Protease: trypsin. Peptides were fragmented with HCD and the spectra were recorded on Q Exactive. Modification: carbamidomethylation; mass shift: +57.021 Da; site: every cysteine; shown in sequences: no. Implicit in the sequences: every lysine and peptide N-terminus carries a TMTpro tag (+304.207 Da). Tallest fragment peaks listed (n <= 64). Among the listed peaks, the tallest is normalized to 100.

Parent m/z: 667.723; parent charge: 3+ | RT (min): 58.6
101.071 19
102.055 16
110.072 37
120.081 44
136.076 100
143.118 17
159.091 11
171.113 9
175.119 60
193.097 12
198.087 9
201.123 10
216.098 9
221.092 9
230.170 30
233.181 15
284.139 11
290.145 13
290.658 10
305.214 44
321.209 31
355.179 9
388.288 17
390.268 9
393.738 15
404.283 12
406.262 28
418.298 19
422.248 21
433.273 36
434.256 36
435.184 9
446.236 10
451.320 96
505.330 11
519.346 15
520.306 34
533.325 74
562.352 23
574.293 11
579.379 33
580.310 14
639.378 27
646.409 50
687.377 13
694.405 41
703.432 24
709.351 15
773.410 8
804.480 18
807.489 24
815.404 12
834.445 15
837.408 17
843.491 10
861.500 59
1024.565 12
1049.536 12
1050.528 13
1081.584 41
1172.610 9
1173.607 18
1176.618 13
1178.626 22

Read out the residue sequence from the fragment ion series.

The precursor at m/z 667.723, charge 3+, has a neutral mass of 2000.147 Da.

y ions: C-terminus first, starting mass water plus a proton (19.018):
y1 451.320: +432.302 = K(+304.21)
y2 579.379: +128.059 = Q
y3 694.405: +115.026 = D
y4 807.489: +113.084 = L/I
Mass difference, last y ion to MH+: 1193.67 = an unassigned stretch

The b series goes from the N-terminus, and its starting value is a proton (1.007):
b1 434.256: +433.249 = E with the terminal +304.21
b2 533.325: +99.069 = V
b3 646.409: +113.084 = L/I
b4 703.432: +57.023 = G
b5 804.480: +101.048 = T
b6 861.500: +57.020 = G
b7 1024.565: +163.065 = Y
b8 1081.584: +57.019 = G

The complement of y 807.489 lies 113.09 from b 1081.584: L/I

Match: EVIGTGYGILDQK, calculated mass 2000.144 Da. Note that the steps do not separate L from I.

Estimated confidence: near certain, 99%
Peaks accounted for: 101.071 immonium Q, 102.055 immonium E, 136.076 immonium Y, 143.118 int. IG-CO, 171.113 int. IG, 193.097 int. GY-CO, 198.087 int. GTG-H2O, 216.098 int. GTG, 221.092 int. GY, 305.214 whole tag, 406.262 a1+, 434.256 b1+, 451.320 y1+, 505.330 a2+, 533.325 b2+, 562.352 y2-NH3+, 579.379 y2+, 646.409 b3+, 694.405 y3+, 703.432 b4+, 804.480 b5+, 807.489 y4+, 843.491 b6-H2O+, 861.500 b6+, 1024.565 b7+, 1081.584 b8+